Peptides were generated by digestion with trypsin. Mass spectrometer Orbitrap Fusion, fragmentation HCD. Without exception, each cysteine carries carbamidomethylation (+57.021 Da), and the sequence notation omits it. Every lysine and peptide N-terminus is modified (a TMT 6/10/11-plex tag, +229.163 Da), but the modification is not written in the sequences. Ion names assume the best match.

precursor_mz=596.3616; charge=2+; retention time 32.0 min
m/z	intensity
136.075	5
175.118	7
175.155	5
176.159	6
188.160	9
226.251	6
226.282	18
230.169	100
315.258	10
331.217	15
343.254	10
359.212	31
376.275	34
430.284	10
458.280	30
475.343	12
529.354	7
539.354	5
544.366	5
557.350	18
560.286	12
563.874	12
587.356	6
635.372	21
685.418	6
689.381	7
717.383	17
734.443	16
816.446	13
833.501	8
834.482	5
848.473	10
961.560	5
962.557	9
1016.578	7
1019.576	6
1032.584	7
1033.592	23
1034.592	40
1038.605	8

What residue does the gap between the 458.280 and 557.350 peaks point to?
Gap of 99.070 observed, consistent with residue mass 99.068 for valine (V).

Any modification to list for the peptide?
No.

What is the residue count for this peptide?
7 residues in total.

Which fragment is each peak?
376.28 -> y1 | 635.37 -> y4 | 734.44 -> y5 | 343.25 -> b1 | 458.28 -> b2 | 557.35 -> b3 | 816.45 -> b6 | 359.21 -> y5-17^2 | 315.26 -> a1 | 430.28 -> a2 | 529.35 -> a3 | 587.36 -> p-18^2 | 230.17 -> tag ion

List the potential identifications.
IDVAGMK
Confidence in the match: 0.95

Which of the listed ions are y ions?
y1, y4 and y5.

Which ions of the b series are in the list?
b1, b2, b3 and b6.

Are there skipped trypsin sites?
None.

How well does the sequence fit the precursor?
Referenced to the computed m/z of 596.3622, the error is -1.0 ppm.